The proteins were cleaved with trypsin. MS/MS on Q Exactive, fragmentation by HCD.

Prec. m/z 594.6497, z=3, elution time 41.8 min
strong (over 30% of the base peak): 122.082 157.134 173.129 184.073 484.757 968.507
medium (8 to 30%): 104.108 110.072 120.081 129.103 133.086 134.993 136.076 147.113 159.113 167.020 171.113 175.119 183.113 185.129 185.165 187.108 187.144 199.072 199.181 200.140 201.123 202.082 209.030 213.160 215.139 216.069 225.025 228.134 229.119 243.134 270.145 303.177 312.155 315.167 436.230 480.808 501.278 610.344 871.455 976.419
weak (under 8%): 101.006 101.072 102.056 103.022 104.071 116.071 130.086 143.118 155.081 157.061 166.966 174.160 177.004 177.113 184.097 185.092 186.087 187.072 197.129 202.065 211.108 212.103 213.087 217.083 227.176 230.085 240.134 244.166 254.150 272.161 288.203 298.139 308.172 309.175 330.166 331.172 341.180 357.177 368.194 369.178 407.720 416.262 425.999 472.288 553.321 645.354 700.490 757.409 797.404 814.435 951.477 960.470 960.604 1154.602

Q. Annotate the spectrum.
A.
175.12	y1+
303.18	y2+
416.26	y3+
553.32	y4+
610.34	y5+
757.41	y6+
407.72	y7++
871.46	y8+
436.23	y8++
484.76	y9++
1154.60	y11+
185.13	b2+
272.16	b3+
814.44	b8+
968.51	b10+
254.15	b3-H2O+
368.19	b4-H2O+
369.18	b4-NH3+
797.40	b8-NH3+
951.48	b10-NH3+
157.13	a2+
244.17	a3+
212.10	internal-PGG
308.17	internal-GHL
312.16	internal-LES-H2O
315.17	internal-LSN
330.17	internal-LES
341.18	internal-SVPG
357.18	internal-NLE
101.07	Q immonium
102.06	E immonium
110.07	H immonium
120.08	F immonium

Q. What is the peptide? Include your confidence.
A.
1. ALSNLESVPGGFGHLQR, 99%